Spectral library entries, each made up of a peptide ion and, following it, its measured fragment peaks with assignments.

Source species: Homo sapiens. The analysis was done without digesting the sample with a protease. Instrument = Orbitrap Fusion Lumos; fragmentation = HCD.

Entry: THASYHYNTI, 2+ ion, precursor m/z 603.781
110.07: 23 [Imm-H]
120.08: 9
129.10: 33
136.06: 13
136.08: 19 [Imm-Y]
152.06: 17
166.06: 12
167.09: 12
178.22: 10
195.09: 25
222.09: 14
233.15: 12 [y2]
239.11: 100 [b2]
310.15: 26 [b3]
329.18: 9 [y3-H2O]
349.16: 25 [b6^2+]
423.77: 12
430.69: 16 [b7^2+]
459.20: 22 [internal-HASY]
473.71: 14
487.71: 45 [b8^2+]
524.23: 10
529.23: 25 [b9-H2O^2+]
538.23: 14 [b9^2+]
542.24: 9 [b5-H2O]
544.36: 16
544.75: 10 [y9-NH3^2+]
553.26: 18 [y9^2+]
594.27: 9
595.27: 15 [parent-NH3^2+]
622.26: 10
669.31: 10 [a6]
697.31: 19 [b6]
736.31: 11
819.34: 11
860.37: 12 [b7]
897.41: 11 [y7]
951.42: 23 [y8-NH3]
959.62: 21
968.45: 42 [y8]
Chance of being right: 0.99

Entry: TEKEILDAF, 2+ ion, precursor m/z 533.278
120.08: 56 [Imm-F]
129.10: 10
132.10: 13
136.08: 7
159.08: 8 [internal-DA-CO]
166.09: 100 [y1]
187.07: 12 [internal-DA]
203.10: 16 [a2]
229.12: 7 [internal-LD]
231.10: 11 [b2]
237.12: 33 [y2]
242.15: 24
243.13: 19 [internal-EI]
245.19: 8
260.16: 8
346.16: 6
415.22: 13 [b7^2+]
465.17: 8
482.20: 7
484.31: 6 [internal-KEIL]
488.24: 14 [b4]
593.23: 45
599.34: 14
601.32: 25 [b5]
664.30: 10
670.38: 14
674.30: 12
691.32: 7
692.30: 55
709.33: 11
714.40: 18 [b6]
716.35: 5
787.38: 18
804.40: 10
805.39: 10
811.42: 5 [b7-H2O]
822.41: 14
829.43: 28 [b7]
835.45: 12 [y7]
900.47: 21 [b8]
Chance of being right: 0.99

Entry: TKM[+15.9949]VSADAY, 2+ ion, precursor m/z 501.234
110.07: 5
120.08: 6
129.10: 28
136.08: 41 [Imm-Y]
157.13: 7
159.08: 9 [internal-SA]
165.05: 38
166.09: 9
182.08: 100 [y1]
187.07: 8 [internal-AD]
202.08: 7
230.15: 9 [b2]
244.09: 6
253.12: 23 [y2]
274.10: 8 [internal-SAD]
331.12: 12
345.14: 5 [internal-SADA]
347.69: 6
371.12: 6
375.18: 11 [b7^2+]
377.19: 6 [b3]
383.21: 8
387.70: 5
409.72: 12
476.26: 10 [b4]
478.75: 8
520.21: 5
563.29: 6 [b5]
574.29: 6
634.32: 13 [b6]
685.35: 10 [b7-CH4SO]
690.34: 12
721.32: 5
731.34: 6 [b7-H2O]
738.38: 7
749.35: 32 [b7]
756.39: 14 [b8-CH4SO]
802.38: 8 [b8-H2O]
818.44: 20
820.39: 20 [b8]
Chance of being right: 0.99

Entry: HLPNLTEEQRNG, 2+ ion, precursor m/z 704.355
110.07: 8 [Imm-H]
127.09: 3
128.62: 3
129.10: 5
136.06: 2
152.06: 2
155.08: 3
171.08: 3
178.13: 4
178.21: 5
178.22: 3
212.10: 2 [internal-PN]
223.16: 31 [a2]
242.11: 3
251.15: 45 [b2]
327.33: 2
382.17: 4
400.18: 2
410.28: 2
474.24: 3 [y4]
517.26: 2
537.75: 2
579.28: 3 [y10^2+]
579.78: 3 [y10^2+ 13C]
586.26: 2 [y5-NH3]
603.28: 2 [y5]
635.82: 2 [y11^2+]
671.86: 6
727.40: 6
732.33: 2 [y6]
833.38: 5 [y7]
854.43: 5
890.39: 2
946.46: 4 [y8]
960.47: 2
1060.50: 3 [y9]
1126.98: 2
1140.54: 4 [y10-NH3]
1157.55: 100 [y10]
1270.64: 3 [y11]
Chance of being right: 0.99

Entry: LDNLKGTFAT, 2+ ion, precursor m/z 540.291
120.07: 100 [y1]
120.08: 46 [Imm-F]
129.10: 85
173.09: 45 [y2-H2O]
183.11: 21
191.10: 34 [y2]
201.12: 35 [a2]
229.12: 47 [b2]
240.13: 19
260.20: 17
343.16: 53 [b3]
377.18: 16 [internal-GTFA]
417.23: 12 [y8-H2O^2+]
428.25: 21 [a4]
431.25: 22
456.25: 21 [b4]
474.75: 11 [y9-H2O^2+]
478.23: 13 [y5-H2O]
483.26: 30
505.28: 33
522.40: 15
530.79: 15
531.29: 33 [parent-H2O^2+]
624.34: 32 [y6]
662.37: 21
690.36: 37
724.40: 13 [b7-H2O]
732.41: 19
737.42: 15 [y7]
742.41: 32 [b7]
791.41: 17
819.40: 96
847.43: 14
851.46: 44 [y8]
871.47: 22 [b8-H2O]
889.48: 58 [b8]
942.51: 12 [b9-H2O]
947.49: 15
960.52: 32 [b9]
966.49: 36 [y9]
Chance of being right: 0.99